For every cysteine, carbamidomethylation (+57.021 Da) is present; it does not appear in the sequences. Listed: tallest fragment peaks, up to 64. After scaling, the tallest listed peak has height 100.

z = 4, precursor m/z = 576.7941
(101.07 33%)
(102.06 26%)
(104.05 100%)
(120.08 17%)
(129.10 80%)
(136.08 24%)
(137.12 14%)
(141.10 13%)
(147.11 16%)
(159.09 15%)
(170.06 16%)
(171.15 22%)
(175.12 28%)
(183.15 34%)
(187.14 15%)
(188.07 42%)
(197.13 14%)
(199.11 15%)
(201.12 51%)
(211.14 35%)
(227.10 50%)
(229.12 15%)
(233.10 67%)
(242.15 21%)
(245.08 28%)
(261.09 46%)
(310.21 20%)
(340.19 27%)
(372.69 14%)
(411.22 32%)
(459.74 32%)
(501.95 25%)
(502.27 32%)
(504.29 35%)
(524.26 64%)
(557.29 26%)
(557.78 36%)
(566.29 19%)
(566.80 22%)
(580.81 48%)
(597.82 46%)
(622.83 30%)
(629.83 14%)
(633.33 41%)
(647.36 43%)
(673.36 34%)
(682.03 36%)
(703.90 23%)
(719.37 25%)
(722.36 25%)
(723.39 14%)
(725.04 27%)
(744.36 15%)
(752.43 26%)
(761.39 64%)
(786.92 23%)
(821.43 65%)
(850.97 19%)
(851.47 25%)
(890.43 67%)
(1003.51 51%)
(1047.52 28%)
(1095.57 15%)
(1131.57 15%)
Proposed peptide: MEDEVKNLTLQLEQESNKR - confident
Chemical formula: C95H162N28O36S
Bonds covered: 13 of 18
Taxon: Homo sapiens
Residues the ladder does not order: D3-V5, N7-L8, S16-K18
Fragment matches:
- y1, 175.12
- y4, 504.29
- y5, 633.33
- y6, 761.39
- y7, 890.43
- y8, 1003.51
- y8^2+, 502.27
- y9, 1131.57
- y9^2+, 566.29
- y10^2+, 622.83
- y11^2+, 673.36
- y13^2+, 786.92
- y14^2+, 850.97
- y17^3+, 682.03
- y18^3+, 725.04
- b2, 261.09
- y6-NH3, 744.36
- y6-NH3^2+, 372.69
- y9-H2O^2+, 557.29
- y9-NH3^2+, 557.78
- a2, 233.10
- int(EV-CO), 201.12
- int(EV), 229.12
- int(LQ), 242.15
- int(ED), 245.08
- imm Q, 101.07
- imm E, 102.06
- imm M, 104.05
- y14^2+ M+1, 851.47

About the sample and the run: Biological source: Homo sapiens. Recorded for this sample: extract: whole proteome; method: triplex SILAC (light/medium/heavy), basic reversed-phase fractionation, Q Exactive; silac mix: light DMSO, medium lenalidomide 1 uM, heavy lenalidomide 10 uM; fraction: 02. The proteins had been digested by trypsin. Fragmentation = HCD.